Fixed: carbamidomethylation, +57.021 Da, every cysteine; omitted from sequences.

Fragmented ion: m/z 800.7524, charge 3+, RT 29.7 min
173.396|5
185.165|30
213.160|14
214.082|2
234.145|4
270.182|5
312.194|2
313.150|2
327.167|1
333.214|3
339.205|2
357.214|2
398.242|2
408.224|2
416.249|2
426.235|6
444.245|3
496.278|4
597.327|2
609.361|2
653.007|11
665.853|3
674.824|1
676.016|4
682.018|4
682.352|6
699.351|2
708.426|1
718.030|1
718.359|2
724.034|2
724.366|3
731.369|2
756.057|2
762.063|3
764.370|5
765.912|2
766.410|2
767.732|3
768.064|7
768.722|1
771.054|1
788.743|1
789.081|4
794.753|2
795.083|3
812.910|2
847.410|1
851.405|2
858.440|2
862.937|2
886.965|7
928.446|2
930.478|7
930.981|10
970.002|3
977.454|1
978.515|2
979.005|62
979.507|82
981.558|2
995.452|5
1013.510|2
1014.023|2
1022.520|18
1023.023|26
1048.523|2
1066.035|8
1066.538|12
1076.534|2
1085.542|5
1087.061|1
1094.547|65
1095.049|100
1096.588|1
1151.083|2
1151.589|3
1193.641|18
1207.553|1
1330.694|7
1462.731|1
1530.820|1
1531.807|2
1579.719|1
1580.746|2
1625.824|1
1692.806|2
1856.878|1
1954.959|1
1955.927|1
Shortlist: {"VIGSSPSGGQSIHPDSSVVLYVSK": "99%"}
Formula: C105H170N28O36
Precursor error: +0.9 ppm
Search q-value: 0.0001
Protein's organism: Ferrimicrobium acidiphilum
Measured neutral mass: 2399.235 Da
Marked peaks: {"y2": 234.145, "y3": 333.214, "y4": 496.278, "y5": 609.361, "y6": 708.426, "y9": 981.558, "y10": 1096.588, "y11": 1193.641, "y11(2+)": 597.327, "y12": 1330.694, "y12(2+)": 665.853, "y14": 1530.820, "y14(2+)": 765.912, "y17(2+)": 886.965, "y18(2+)": 930.478, "y19(2+)": 979.005, "y20(2+)": 1022.520, "y21(2+)": 1066.035, "y22(2+)": 1094.547, "y23(2+)": 1151.083, "y23(3+)": 767.732, "b2": 213.160, "b3": 270.182, "b4": 357.214, "b5": 444.245, "b18": 1692.806, "y19-18(2+)": 970.002, "y20-18(2+)": 1013.510, "y22-18(2+)": 1085.542, "b4-18": 339.205, "b5-18": 426.235, "b9-18": 724.366, "a2": 185.165, "a5": 416.249, "precursor-18(3+)": 794.753, "precursor-17(3+)": 795.083, "y14(2+) isotope": 766.410, "y23(3+) isotope": 768.064, "y18(2+) isotope": 930.981, "y19(2+) isotope": 979.507, "y20(2+) isotope": 1023.023, "y21(2+) isotope": 1066.538, "y22(2+) isotope": 1095.049, "y23(2+) isotope": 1151.589}

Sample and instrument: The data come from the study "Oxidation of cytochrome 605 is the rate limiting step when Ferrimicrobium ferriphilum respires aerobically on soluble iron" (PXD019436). The origin of the sample is Ferrimicrobium acidiphilum DSM 19497. Experimental condition: run type: fraction series; strain: DSM 19497; material: cells; fraction: basic reverse phase fraction 11. The proteins had been digested by trypsin. MS/MS on Orbitrap Fusion, fragmentation by HCD.